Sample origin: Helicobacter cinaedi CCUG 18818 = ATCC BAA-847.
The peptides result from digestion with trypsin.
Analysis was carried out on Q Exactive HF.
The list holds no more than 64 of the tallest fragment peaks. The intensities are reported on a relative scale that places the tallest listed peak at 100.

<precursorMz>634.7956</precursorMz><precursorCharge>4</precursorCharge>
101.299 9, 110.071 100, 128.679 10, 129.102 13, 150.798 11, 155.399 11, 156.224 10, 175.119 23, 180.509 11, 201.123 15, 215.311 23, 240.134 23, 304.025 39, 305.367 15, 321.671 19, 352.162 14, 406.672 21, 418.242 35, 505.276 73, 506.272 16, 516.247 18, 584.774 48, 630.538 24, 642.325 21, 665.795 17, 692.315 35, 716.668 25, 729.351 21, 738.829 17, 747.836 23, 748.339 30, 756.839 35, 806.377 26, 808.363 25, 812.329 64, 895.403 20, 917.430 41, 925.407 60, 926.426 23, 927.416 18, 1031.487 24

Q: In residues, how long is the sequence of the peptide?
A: 25 residues in total.

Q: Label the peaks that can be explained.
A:
ion	m/z
H immonium	110.071
y_1	175.119
b_2	201.123
b_3-H2O	240.134
y_6++	321.671
b_9++	406.672
y_4	418.242
y_5	505.276
y_10++	516.247
y_11++	584.774
precursor-NH3++++	630.538
y_6	642.325
y_13++	692.315
y_21+++	716.668
y_7	729.351
y_14-H2O++	747.836
y_14-NH3++	748.339
y_14++	756.839
y_15++	806.377
y_24+++	808.363
b_9	812.329
b_18-H2O++	895.403
y_9	917.430
b_10	925.407
y_10	1031.487

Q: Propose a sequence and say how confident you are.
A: LSGMHGGGDIVESQHNSTSHSAATR
P(correct): 0.99

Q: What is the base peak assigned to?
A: The ion H immonium gives the peak at m/z 110.071; it corresponds to the immonium ion of histidine.

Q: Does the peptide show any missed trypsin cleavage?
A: Count: 0.

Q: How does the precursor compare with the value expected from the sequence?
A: The expected m/z is 634.7953, making the error +0.5 ppm.